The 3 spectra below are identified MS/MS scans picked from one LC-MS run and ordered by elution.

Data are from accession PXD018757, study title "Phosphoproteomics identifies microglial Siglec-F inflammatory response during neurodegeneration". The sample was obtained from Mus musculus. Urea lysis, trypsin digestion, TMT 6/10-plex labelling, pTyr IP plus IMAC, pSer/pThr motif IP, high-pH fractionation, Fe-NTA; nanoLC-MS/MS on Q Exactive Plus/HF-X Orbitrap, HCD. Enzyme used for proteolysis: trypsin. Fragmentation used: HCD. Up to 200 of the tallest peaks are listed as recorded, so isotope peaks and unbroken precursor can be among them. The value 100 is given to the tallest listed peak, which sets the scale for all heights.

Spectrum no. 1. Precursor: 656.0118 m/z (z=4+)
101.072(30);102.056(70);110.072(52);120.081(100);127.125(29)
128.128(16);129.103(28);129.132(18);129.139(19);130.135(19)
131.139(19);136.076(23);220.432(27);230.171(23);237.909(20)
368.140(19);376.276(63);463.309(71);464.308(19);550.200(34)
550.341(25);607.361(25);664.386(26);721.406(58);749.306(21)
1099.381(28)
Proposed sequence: [+42.0106]-MHGHGGYDSDFS[+79.9663]DDEQGGGSSK[+229.1629]
Reliability: good, 85%
Also possible: other (speculative, 15%)
Precursor mass error: +6.4 ppm
Organism: Mus musculus
Residues the ladder does not order: M1-G3, H4-D10, F11-Q16
Ions assigned: 101.072 imm(Q), 102.056 imm(E), 110.072 imm(H), 120.081 imm(F), 127.125 reporter, 128.128 reporter, 129.132 reporter, 129.139 reporter, 130.135 reporter, 131.139 reporter, 136.076 imm(Y), 230.171 cleaved tag, 368.140 b3, 376.276 y1, 463.309 y2, 464.308 y2+i, 550.200 b10^2, 550.341 y3, 607.361 y4, 664.386 y5, 721.406 y6

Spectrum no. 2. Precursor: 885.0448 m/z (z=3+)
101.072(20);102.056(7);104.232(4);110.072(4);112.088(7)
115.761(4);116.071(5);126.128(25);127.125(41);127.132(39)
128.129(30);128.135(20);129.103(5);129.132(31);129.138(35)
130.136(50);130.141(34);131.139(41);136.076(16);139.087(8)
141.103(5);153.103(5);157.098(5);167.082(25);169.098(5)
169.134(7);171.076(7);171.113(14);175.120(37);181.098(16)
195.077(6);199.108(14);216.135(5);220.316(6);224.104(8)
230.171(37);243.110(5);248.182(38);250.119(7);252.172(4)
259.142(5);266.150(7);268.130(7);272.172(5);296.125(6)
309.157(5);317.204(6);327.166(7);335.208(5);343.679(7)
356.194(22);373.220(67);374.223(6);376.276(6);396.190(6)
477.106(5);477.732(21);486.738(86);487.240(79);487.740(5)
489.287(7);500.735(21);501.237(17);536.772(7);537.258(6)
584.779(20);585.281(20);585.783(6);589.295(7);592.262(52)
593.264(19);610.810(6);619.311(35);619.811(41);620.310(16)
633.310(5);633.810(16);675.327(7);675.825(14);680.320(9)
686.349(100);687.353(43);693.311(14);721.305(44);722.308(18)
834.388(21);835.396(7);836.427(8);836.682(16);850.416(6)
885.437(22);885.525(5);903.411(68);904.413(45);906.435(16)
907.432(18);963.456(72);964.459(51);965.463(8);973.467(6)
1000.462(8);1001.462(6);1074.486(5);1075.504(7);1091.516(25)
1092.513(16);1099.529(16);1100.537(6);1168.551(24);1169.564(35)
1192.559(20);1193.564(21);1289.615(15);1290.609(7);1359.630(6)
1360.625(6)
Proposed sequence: [+229.1629]-SC[+57.0215]DELS[+79.9663]PVS[+79.9663]PTQGGYPSEPTR
Reliability: firm, 99%
Precursor mass error: +4.0 ppm
Organism: Mus musculus
Residues the ladder does not order: C2-D3, S6-S9, G14-Y15, S17-E18, P19-T20
Ions assigned: 101.072 imm(Q), 102.056 imm(E), 112.088 imm(R-NH3), 126.128 reporter, 127.125 reporter, 127.132 reporter, 128.129 reporter, 128.135 reporter, 129.132 reporter, 129.138 reporter, 130.136 reporter, 130.141 reporter, 131.139 reporter, 136.076 imm(Y), 171.113 PT-CO internal, 175.120 y1, 181.098 PT-H2O internal, 199.108 PT internal, 230.171 cleaved tag, 243.110 QGG internal, 259.142 y2-NH3, 309.157 PTQ-H2O internal, 317.204 b1, 327.166 PTQ internal, 343.679 y6^2, 356.194 y3-NH3, 373.220 y3, 374.223 y3+i, 537.258 y10-H2O^2, 589.295 y5, 592.262 b3, 593.264 b3+i, 686.349 y6, 687.353 y6+i, 693.311 a4, 721.305 b4, 722.308 b4+i, 834.388 b5, 835.396 b5+i, 903.411 b6-H3PO4, 904.413 b6-H3PO4+i, 906.435 y8, 907.432 y8+i, 963.456 y9, 964.459 y9+i, 965.463 y9+2i, 1000.462 b7-H3PO4, 1001.462 b7-H3PO4+i, 1074.486 y10-NH3, 1091.516 y10, 1092.513 y10+i, 1099.529 b8-H3PO4, 1100.537 b8-H3PO4+i, 1192.559 y11, 1193.564 y11+i, 1289.615 y12, 1290.609 y12+i

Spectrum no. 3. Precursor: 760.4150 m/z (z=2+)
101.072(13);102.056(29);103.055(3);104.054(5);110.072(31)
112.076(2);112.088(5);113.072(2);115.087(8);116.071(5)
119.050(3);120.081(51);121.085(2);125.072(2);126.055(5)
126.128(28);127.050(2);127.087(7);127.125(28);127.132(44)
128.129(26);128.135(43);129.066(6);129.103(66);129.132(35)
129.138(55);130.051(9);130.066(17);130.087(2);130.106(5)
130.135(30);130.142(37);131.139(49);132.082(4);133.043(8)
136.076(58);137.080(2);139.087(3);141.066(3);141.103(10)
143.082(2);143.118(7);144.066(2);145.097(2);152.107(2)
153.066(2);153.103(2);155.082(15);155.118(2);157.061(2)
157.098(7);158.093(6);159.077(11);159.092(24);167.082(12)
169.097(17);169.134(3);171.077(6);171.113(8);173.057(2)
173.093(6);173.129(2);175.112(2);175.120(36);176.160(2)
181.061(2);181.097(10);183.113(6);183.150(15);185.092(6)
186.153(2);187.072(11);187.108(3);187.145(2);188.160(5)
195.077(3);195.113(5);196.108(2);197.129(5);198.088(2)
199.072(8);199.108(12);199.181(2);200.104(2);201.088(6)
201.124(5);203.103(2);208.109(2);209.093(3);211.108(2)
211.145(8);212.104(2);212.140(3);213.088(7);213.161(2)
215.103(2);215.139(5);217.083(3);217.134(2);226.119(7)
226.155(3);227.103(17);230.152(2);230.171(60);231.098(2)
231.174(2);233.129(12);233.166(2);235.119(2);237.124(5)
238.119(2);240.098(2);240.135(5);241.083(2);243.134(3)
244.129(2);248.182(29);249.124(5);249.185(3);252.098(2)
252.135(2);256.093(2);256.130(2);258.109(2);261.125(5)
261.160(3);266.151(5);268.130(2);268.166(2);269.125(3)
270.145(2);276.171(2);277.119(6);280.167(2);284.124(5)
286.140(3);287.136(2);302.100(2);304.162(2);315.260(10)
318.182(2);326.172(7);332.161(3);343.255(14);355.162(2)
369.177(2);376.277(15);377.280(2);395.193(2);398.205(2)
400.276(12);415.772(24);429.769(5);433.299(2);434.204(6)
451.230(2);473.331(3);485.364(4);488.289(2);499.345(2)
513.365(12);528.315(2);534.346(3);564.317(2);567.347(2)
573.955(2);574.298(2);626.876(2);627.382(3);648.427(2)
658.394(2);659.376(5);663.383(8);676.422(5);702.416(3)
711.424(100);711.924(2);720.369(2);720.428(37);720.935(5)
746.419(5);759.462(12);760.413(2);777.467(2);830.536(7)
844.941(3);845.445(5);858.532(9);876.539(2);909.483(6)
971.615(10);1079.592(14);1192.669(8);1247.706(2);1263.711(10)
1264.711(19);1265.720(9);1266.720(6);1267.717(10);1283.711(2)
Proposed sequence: [+229.1629]-LGIYT[+79.9663]VLFER
Reliability: firm, 99%
Precursor mass error: +6.9 ppm
Organism: Mus musculus
Residues the ladder does not order: none
Ions assigned: 102.056 imm(E), 112.088 imm(R-NH3), 120.081 imm(F), 121.085 imm(F)+i, 126.128 reporter, 127.125 reporter, 127.132 reporter, 128.129 reporter, 128.135 reporter, 129.132 reporter, 129.138 reporter, 130.135 reporter, 130.142 reporter, 131.139 reporter, 136.076 imm(Y), 137.080 imm(Y)+i, 158.093 y1-NH3, 175.120 y1, 230.171 cleaved tag, 231.174 cleaved tag+i, 287.136 y2-NH3, 304.162 y2, 315.260 a1, 343.255 b1, 400.276 b2, 434.204 y3-NH3, 451.230 y3, 485.364 a3, 513.365 b3, 564.317 y4, 648.427 a4, 663.383 y5, 676.422 b4, 711.424 precursor-H3PO4^2, 711.924 precursor-H3PO4^2+i, 746.419 y6-H3PO4, 760.413 precursor^2, 858.532 b6-H3PO4, 909.483 y7-H3PO4, 971.615 b7-H3PO4, 1079.592 y9-H3PO4